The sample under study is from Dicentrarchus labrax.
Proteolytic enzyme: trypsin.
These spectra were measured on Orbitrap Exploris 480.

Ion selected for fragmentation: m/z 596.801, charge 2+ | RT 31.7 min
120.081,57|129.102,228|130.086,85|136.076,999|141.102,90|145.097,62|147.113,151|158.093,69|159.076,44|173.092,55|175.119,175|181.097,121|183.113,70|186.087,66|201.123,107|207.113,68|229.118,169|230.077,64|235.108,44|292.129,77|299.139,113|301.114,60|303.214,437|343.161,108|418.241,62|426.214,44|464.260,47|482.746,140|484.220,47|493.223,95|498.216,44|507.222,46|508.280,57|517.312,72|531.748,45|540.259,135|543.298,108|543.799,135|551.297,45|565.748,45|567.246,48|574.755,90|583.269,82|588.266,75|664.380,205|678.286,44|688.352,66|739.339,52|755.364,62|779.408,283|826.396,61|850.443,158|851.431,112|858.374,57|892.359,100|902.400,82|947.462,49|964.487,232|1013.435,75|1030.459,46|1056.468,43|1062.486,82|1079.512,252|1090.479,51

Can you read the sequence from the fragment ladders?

The precursor has m/z 596.801 and charge 2+, which gives a neutral mass of 1191.587 Da.

Stepping through the y ions from the C-terminus, beginning from water plus a proton (19.018):
y1 175.119: +156.101 = R
y2 303.214: +128.095 = K
y3 418.241: +115.027 = D
y4 517.312: +99.071 = V
y5 664.380: +147.068 = F
y6 779.408: +115.028 = D
y7 850.443: +71.035 = A
y8 964.487: +114.044 = N
y9 1079.512: +115.025 = D
What is left from the last y ion to MH+: 113.08 = L/I

In the b series, reading runs from the N-terminus and begins at a proton (1.007):
b2 229.118: +228.111 = a gap that could be D + L/I, or E + V, or M + P
b3 343.161: +114.043 = N

The spectrum matches IDNADFVDKR, whose calculated mass is 1191.588 Da. The ladders do not distinguish L from I.

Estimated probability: 99%
Ions assigned: Imm-F at 120.081, y1-NH3 at 158.093, y1 at 175.119, int(NA) at 186.087, a2 at 201.123, b2 at 229.118, int(DN) at 230.077, int(DNA) at 301.114, y2 at 303.214, b3 at 343.161, y3 at 418.241, y8^2 at 482.746, y4 at 517.312, y9-NH3^2 at 531.748, y9^2 at 540.259, y5 at 664.380, y6 at 779.408, y7 at 850.443, y8-NH3 at 947.462, y8 at 964.487, y9-NH3 at 1062.486, y9 at 1079.512